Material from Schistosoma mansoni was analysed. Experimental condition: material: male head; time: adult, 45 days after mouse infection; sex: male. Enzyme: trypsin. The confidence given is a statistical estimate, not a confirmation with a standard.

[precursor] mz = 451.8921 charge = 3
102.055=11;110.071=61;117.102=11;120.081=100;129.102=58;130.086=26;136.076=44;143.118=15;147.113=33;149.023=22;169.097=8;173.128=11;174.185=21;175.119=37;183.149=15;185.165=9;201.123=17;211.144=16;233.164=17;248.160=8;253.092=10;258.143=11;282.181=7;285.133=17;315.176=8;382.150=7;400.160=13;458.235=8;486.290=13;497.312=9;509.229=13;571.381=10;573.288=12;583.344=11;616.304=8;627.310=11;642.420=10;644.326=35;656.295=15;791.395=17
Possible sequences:
- FHDFHSPPLEK, near certain
Modifications: none | Elemental formula: C64H88N16O17 | Calculated monoisotopic mass: 1352.6513 Da | Precursor mass error: +2.3 ppm | Matched intensity: 46% | Cleavages seen: 5 of 10 | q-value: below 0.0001 | Source protein: Eh domain containing/past-1-related (A0A3Q0KGY0) | Residues: 40-50 | Measured neutral mass: 1352.654 Da | Order taken from the database: F1-H2, F4-S6, P8-E10
Peak labels:
y1 +K: 147.11
y4 +PLE: 486.29
y5 +P: 583.34
b2 +FH: 285.13
b3 +D: 400.16
y1-H2O: 129.10
y1-NH3: 130.09
y2-H2O: 258.14
b3-H2O: 382.15
Imm-E: 102.06
Imm-H: 110.07
Imm-F: 120.08